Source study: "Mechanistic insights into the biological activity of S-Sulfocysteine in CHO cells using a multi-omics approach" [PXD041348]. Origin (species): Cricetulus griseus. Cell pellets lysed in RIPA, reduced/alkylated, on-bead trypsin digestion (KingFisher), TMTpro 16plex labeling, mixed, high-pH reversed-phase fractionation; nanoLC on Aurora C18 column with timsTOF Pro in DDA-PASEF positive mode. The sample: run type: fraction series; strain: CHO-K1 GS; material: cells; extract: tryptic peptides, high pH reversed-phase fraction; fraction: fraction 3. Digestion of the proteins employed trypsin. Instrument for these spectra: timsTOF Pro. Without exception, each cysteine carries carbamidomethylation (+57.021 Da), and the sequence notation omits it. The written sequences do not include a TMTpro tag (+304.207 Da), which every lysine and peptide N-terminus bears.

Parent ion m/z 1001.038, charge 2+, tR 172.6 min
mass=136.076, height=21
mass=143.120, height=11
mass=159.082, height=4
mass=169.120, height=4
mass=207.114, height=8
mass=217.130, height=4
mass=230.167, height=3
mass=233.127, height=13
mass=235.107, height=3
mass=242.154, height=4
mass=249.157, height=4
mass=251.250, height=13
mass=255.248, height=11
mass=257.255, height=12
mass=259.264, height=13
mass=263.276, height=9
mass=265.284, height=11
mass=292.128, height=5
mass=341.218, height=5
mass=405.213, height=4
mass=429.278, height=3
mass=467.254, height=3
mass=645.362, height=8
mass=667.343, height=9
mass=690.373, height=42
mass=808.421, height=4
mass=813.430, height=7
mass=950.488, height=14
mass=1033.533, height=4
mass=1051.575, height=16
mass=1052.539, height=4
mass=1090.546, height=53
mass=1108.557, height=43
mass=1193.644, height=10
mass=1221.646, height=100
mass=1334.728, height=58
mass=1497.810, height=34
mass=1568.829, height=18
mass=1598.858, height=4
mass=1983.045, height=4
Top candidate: QEGAPYTGILYAGIML, probability 0.90
Modifications: only the fixed ones | Chemical formula: C86[13C]7H146N18[15N]2O26S | Monoisotopic mass: 2000.0613 Da | Organism: Cricetulus griseus
Annotation: Y immonium (136.076); internal YA-CO (207.114); internal YA (235.107); internal YAG (292.128); internal LYAG (405.213); internal PYTGIL (645.362); y(6) (667.343); b(4) (690.373); b(6) (950.488); b(7)-H2O (1033.533); y(10) (1051.575); b(8)-H2O (1090.546); b(8) (1108.557); a(9) (1193.644); b(9) (1221.646); b(10) (1334.728); b(11) (1497.810); b(12) (1568.829)